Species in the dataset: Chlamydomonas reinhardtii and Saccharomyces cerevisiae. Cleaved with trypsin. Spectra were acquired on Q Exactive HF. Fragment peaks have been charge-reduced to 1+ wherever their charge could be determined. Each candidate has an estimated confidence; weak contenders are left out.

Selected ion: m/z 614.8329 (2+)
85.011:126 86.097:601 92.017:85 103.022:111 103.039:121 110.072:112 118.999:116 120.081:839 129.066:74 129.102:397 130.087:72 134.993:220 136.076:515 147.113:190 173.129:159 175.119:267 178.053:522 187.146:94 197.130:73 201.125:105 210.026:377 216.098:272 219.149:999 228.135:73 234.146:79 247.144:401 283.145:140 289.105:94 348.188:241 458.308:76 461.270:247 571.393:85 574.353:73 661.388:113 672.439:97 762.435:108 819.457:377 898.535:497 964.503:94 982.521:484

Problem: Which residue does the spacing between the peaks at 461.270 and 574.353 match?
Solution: The interval measures 113.083 and matches leucine or isoleucine (L/I), residue mass 113.084.

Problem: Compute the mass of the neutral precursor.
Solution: The neutral mass is 1227.651 Da, from (m/z − 1.00728) × 2.

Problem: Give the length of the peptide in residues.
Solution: A total of 11 residues.

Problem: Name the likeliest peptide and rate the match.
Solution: VFYGTSIINSK [high, 99%]

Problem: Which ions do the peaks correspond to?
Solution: immonium L/I = 86.10 | immonium F = 120.08 | y1-18 = 129.10 | y1-17 = 130.09 | immonium Y = 136.08 | y1 = 147.11 | int(SI-28) = 173.13 | int(SI) = 201.13 | a2 = 219.15 | int(IN) = 228.14 | y2 = 234.15 | b2 = 247.14 | y3 = 348.19 | y4 = 461.27 | y5 = 574.35 | y6 = 661.39 | y7 = 762.44 | y8 = 819.46 | y9-18 = 964.50 | y9 = 982.52

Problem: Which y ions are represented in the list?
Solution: y1, y2, y3, y4, y5, y6, y7, y8 and y9.

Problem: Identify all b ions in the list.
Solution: b2.

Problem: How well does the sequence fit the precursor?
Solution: Calculated m/z: 614.8322; error: +1.1 ppm.